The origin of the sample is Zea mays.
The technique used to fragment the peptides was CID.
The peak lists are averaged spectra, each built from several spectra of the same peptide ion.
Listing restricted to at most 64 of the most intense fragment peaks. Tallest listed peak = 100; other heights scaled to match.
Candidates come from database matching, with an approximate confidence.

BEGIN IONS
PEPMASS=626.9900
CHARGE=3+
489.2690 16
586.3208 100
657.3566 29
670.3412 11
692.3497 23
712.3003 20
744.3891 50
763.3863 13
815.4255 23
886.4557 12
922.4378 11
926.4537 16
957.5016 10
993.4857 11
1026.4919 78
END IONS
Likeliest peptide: ATEPSPEPLAAASAPTAAAR (confidence 0.90)
Modified residues: none | Formula: C80H131N23O29 | Calculated monoisotopic mass: 1877.9483 Da | Bonds covered: 8 of 19 | Residues whose order the peaks leave open: A1-E7, P8-L9, T16-R20
Annotated peaks: 489.2690 is y5; 586.3208 is y6; 657.3566 is y7; 744.3891 is y8; 815.4255 is y9; 886.4557 is y10; 957.5016 is y11; 712.3003 is b7; 922.4378 is b9; 993.4857 is b10